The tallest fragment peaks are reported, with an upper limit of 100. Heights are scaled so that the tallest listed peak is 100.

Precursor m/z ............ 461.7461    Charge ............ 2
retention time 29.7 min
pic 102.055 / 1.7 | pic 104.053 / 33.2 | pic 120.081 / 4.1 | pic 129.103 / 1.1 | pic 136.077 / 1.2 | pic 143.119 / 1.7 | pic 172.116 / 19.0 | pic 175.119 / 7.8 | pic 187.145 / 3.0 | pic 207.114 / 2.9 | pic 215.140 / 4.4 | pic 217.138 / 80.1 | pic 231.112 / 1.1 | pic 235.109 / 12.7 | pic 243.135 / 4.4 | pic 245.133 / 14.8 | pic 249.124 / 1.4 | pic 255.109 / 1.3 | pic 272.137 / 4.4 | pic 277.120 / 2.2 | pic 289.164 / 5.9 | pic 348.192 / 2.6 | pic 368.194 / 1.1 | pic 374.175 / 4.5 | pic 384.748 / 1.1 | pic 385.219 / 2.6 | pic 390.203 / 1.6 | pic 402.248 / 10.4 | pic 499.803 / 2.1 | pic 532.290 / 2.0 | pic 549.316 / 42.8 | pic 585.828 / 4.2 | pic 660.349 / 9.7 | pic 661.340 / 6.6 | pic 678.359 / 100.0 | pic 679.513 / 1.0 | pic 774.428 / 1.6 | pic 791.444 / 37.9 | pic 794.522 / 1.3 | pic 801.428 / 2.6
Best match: MLEFLNR [firm]
Modified residues: none
Monoisotopic mass: 921.4742 Da
Precursor error: +3.7 ppm
Cleavages seen: 6 of 6
Order not fixed by the main ion series: none
Identified fragments: 678.359 y5 | 217.138 a2 | 549.316 y4 | 791.444 y6 | 104.053 imm(M) | 245.133 b2 | 402.248 y3 | 660.349 y5-H2O | 175.119 y1 | 289.164 y2 | 374.175 b3 | 215.140 int(LE-CO) | 243.135 int(LE) | 272.137 y2-NH3 | 120.081 imm(F) | 385.219 y3-NH3 | 277.120 int(EF) | 532.290 y4-NH3 | 102.055 imm(E) | 390.203 int(LEF) | 249.124 int(EF-CO)

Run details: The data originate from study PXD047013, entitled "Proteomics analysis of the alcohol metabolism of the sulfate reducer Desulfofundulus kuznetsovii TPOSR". Sampled organism(s): Desulfofundulus sp. TPOSR. Experimental condition: strain: TPOSR (DSM 110707); genome: GCF_011393055.1; material: cells; treatment: lactate (20 mM) as electron donor; time: mid-exponential phase. Protein digestion was performed with trypsin. The instrument in this experiment was Orbitrap Exploris 480; ions were fragmented by HCD.